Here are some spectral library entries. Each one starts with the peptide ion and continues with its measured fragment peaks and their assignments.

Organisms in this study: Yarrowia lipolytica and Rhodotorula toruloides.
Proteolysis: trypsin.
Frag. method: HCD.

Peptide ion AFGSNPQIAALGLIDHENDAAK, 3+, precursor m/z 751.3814
120.080 103 immonium F
129.102 11 y1-H2O
141.066 19
147.113 19 y1
191.118 221 a2
218.150 13 y2
219.113 94 b2
226.119 73 PQ internal
241.092 10 GSN-H2O internal
259.104 20 GSN internal
271.107 18
276.135 52 b3
289.187 28 y3
318.145 10
339.203 39 PQI internal
345.156 16 b4-H2O
363.167 21 b4
392.684 12 y7^2
406.174 15 FGSN internal
410.240 21 PQIA internal
414.178 32
432.188 51
442.173 35
449.215 11 a5
459.200 39 b5-H2O
460.184 30 b5-NH3
477.210 49 b5
481.278 29 PQIAA internal
506.740 10 y9^2
518.259 11 y5
586.974 16
591.792 33 y11^2
592.649 211
594.363 26 PQIAAL internal
597.300 12
619.312 28
630.663 27
647.302 18 y6
648.331 23 y12^2
672.676 13
683.852 45 y13^2
719.371 166 y14^2
721.701 20
727.704 40 y21^3
731.032 17
734.030 10
739.373 25
744.374 13
745.378 33 precursor-H2O^3
764.470 13
775.913 108 y15^2
784.360 42 y7
815.414 23
830.933 10 y16-H2O^2
831.431 31 y16-NH3^2
839.942 54 y16^2
852.459 14
870.948 23
879.460 21 y17-H2O^2
888.468 999 y17^2
899.385 72 y8
936.976 17 y18-NH3^2
945.490 142 y18^2
989.007 74 y19^2
990.554 10
1008.509 31 y20-H2O^2
1012.470 64 y9
1017.516 364 y20^2
1125.548 27 y10
1149.547 13
1182.574 156 y11
1295.656 63 y12
1366.691 64 y13
1437.732 86 y14
1487.743 13
1550.805 24 y15
Probability: 99%